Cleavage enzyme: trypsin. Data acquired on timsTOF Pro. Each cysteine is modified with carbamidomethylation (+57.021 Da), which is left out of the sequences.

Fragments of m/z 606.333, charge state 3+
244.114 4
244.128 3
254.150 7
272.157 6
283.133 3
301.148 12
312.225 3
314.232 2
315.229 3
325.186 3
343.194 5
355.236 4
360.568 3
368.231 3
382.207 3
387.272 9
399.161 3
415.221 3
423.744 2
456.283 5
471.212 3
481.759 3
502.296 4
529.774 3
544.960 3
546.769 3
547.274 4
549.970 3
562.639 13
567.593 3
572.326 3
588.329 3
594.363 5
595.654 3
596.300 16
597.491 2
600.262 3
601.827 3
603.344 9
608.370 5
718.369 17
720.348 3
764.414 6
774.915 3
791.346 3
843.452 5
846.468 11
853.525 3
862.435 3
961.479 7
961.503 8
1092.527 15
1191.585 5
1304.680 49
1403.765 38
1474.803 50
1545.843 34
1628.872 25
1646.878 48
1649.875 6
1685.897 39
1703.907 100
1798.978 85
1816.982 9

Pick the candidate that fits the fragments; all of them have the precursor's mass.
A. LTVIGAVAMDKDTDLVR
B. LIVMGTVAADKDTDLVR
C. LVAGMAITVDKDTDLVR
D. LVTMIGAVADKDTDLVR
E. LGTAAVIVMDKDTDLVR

Option: E; peptide: LGTAAVIVMDKDTDLVR.

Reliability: 99%
Assignments: y16 at 1703.907; y13 at 1474.803; y11 at 1304.680; y15 at 1646.878; y16-H2O at 1685.897; y12 at 1403.765; y14 at 1545.843; y15-H2O at 1628.872; y6 at 718.369; y10^2 at 596.300; y9 at 1092.527; internal-GTAA at 301.148; y7 at 846.468; y5 at 603.344; prec at 1816.982; y3 at 387.272; y8 at 961.503; b3-H2O at 254.150; b3 at 272.157; y14-H2O^2 at 764.414; y16-H2O^2 at 843.452; y10 at 1191.585; b7-H2O at 608.370; b4 at 343.194; y4 at 502.296; y9^2 13C at 547.274; b4-H2O at 325.186; y9^2 at 546.769; y7-NH3^2 at 415.221; internal-VIV at 312.225; internal-DK at 244.128; y7^2 at 423.744